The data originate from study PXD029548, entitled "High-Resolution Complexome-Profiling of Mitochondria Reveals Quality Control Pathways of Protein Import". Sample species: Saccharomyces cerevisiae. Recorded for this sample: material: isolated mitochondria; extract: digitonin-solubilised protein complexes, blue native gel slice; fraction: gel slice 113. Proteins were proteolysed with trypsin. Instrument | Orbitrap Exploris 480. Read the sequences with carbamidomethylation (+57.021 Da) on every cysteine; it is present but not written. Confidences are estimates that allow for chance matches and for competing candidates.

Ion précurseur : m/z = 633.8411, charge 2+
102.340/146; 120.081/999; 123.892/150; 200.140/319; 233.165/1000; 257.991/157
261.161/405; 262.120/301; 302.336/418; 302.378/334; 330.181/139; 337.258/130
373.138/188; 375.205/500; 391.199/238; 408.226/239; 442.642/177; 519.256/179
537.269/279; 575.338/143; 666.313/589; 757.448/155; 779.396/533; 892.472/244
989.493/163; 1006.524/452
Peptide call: LFNLLEENFK (prob. 0.99)
PTMs: none
Calculated monoisotopic mass: 1265.6656 Da
Precursor error: +1.6 ppm
Bond coverage: 6 of 9
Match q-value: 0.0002
From protein: Mitochondrial 2-methylisocitrate lyase ICL2 (ICL2, Q12031)
Location: 94-103
Taxon: Saccharomyces cerevisiae
Residues the ladder does not order: L1-F2, N8-K10
Fragment annotation:
m/z 120.081: imm F
m/z 233.165: a2
m/z 261.161: b2
m/z 262.120: internal FN
m/z 373.138: internal EEN
m/z 375.205: b3
m/z 391.199: y3-17
m/z 408.226: y3
m/z 519.256: y4-18
m/z 537.269: y4
m/z 666.313: y5
m/z 779.396: y6
m/z 892.472: y7
m/z 989.493: y8-17
m/z 1006.524: y8